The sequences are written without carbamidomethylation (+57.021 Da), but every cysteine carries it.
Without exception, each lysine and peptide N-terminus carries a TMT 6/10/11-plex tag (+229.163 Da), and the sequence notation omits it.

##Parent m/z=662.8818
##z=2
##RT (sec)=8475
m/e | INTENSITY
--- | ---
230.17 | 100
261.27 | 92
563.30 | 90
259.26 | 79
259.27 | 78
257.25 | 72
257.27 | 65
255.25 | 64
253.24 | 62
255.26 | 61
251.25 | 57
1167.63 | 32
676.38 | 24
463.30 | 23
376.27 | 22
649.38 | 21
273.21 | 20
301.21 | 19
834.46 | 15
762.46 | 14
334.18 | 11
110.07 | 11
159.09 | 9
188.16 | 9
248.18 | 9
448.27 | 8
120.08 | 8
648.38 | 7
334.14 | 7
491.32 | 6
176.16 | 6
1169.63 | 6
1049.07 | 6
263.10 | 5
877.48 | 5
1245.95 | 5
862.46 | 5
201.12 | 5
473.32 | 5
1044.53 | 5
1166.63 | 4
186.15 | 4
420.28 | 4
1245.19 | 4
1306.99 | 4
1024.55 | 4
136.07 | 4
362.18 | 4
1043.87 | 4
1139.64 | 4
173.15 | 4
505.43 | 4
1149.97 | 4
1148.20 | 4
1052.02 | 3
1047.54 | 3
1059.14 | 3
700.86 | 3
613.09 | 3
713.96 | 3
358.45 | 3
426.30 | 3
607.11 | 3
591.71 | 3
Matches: {"AFDLWSK": "almost certain"}
Modifications: only the fixed ones
Molecular formula: C58[13C]8H99N11[15N]2O15
Monoisotopic mass: 1323.7593 Da
Matched intensity: 32%
Backbone bonds with an ion: 6 of 6
Precursor neutral mass: 1323.749 Da
Residues the ladder does not order: none
Ions assigned: 120.08 is F immonium, 159.09 is W immonium, 230.17 is intact tag, 273.21 is a1, 301.21 is b1, 376.27 is y1, 420.28 is a2, 448.27 is b2, 463.30 is y2, 563.30 is b3, 648.38 is a4, 649.38 is y3, 676.38 is b4, 762.46 is y4, 834.46 is a5, 862.46 is b5, 877.48 is y5, 1024.55 is y6

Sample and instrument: The sample under study is from Mytilus galloprovincialis. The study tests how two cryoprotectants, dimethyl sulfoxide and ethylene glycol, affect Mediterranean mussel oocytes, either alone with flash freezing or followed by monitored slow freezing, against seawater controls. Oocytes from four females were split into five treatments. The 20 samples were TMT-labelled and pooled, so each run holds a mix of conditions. Experimental condition: material: oocytes; multiplexed conditions: seawater control, DMSO 1.5 M, ethylene glycol 1.5 M, each cryoprotectant with flash freezing or monitored slow freezing; fraction: 7. Protein digestion was performed with trypsin. MS used: LTQ Orbitrap Elite.